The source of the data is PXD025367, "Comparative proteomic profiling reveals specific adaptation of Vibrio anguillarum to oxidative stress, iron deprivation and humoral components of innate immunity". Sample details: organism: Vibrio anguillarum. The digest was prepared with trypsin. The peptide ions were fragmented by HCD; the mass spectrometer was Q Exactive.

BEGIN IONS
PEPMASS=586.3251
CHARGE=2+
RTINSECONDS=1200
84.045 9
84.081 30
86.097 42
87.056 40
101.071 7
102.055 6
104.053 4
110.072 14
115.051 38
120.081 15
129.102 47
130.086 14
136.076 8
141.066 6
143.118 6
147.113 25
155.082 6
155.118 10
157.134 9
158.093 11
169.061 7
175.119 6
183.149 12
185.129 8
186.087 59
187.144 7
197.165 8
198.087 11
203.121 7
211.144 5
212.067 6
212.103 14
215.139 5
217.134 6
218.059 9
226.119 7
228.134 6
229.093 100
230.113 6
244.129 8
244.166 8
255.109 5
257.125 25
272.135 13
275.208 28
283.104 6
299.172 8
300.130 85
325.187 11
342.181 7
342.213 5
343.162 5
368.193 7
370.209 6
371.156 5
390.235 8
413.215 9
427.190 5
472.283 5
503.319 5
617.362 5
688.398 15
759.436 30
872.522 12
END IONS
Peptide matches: {"[Carbamyl]-ANALAANLDKK": 0.75}
Annotated peaks:
y1: 147.113
y2: 275.208
y3: 390.235
y4: 503.319
y5: 617.362
y6: 688.398
y7: 759.436
y8: 872.522
y9^2: 472.283
b1: 115.051
b2: 229.093
b3: 300.130
b4: 413.215
y1-H2O: 129.102
y1-NH3: 130.086
b2-NH3: 212.067
b3-NH3: 283.104
a1: 87.056
a3: 272.135
int AL-CO: 157.134
int NA-CO: 158.093
int AL: 185.129
int NA: 186.087
int NL: 228.134
int DK: 244.129
int AAN: 257.125
int NAL: 299.172
int NLD: 343.162
int NALA: 370.209
imm(K-NH3): 84.081
imm(L/I): 86.097